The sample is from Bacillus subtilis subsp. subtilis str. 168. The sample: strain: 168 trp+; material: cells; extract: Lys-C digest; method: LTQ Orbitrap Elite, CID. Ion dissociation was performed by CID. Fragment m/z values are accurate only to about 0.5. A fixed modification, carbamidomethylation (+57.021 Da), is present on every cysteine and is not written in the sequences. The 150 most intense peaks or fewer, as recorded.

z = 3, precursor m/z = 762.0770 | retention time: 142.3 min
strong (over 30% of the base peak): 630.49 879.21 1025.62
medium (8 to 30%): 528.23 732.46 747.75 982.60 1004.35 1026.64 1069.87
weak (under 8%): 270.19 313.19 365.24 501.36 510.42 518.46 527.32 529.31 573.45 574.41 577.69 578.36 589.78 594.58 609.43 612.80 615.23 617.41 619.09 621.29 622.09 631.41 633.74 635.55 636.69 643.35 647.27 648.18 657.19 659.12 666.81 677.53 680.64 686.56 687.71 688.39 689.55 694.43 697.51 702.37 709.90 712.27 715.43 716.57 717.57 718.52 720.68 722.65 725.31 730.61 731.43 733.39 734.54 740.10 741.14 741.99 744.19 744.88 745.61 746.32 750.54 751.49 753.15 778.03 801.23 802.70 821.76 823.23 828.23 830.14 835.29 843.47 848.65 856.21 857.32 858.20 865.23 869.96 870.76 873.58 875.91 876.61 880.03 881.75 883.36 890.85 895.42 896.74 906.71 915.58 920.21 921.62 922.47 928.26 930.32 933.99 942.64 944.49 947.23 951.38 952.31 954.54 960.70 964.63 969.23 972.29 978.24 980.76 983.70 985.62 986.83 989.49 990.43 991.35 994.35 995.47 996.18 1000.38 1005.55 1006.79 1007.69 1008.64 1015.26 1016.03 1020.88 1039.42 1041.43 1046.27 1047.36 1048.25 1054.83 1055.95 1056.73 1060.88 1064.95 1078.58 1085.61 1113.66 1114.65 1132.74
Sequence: (+43.01)-LVGIITNRDLRFISDYSMK (confidence 0.85); alternatively anything else (confidence 0.15)
Modified residues: carbamylation on the N-terminus
Matched intensity: 53%
Protein's organism: Bacillus subtilis
Stretches of unproven order: L1-V2, G3-D9, L10-D15
Explained peaks:
- y4, 528.23
- y10^2+, 630.49
- y17^2+, 1015.26
- b9, 1025.62
- b15^2+, 879.21
- b16^2+, 960.70
- b17^2+, 1004.35
- b18^2+, 1069.87
- y4 13C, 529.31
- b9 13C, 1026.64